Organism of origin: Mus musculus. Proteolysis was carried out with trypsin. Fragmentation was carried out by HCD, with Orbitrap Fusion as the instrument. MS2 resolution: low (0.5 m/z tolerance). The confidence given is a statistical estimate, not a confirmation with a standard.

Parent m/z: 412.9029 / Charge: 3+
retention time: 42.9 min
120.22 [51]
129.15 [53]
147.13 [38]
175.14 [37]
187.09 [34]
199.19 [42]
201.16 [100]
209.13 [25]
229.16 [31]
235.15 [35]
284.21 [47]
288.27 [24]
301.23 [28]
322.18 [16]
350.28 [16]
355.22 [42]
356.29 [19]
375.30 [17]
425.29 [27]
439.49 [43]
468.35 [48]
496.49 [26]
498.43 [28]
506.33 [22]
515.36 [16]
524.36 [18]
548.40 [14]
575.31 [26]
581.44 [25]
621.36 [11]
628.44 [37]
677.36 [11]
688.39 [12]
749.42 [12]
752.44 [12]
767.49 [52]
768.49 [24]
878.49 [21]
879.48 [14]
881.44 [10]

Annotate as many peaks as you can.
129.15 (y1-H2O) | 147.13 (y1) | 201.16 (a2) | 229.16 (b2) | 284.21 (y2) | 355.22 (y3) | 375.30 (y7-H2O²⁺ or y10³⁺) | 468.35 (y4) | 581.44 (y5) | 749.42 (y7-H2O) | 752.44 (b7-NH3) | 767.49 (y7) | 768.49 (y7 13C) | 878.49 (y8-NH3) | 879.48 (y8-NH3 13C)

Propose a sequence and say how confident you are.
LDLQGELLAHK (firm, 99%)

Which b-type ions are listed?
b2.

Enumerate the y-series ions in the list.
y1, y2, y3, y4, y5 and y7.

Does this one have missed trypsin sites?
No missed cleavages.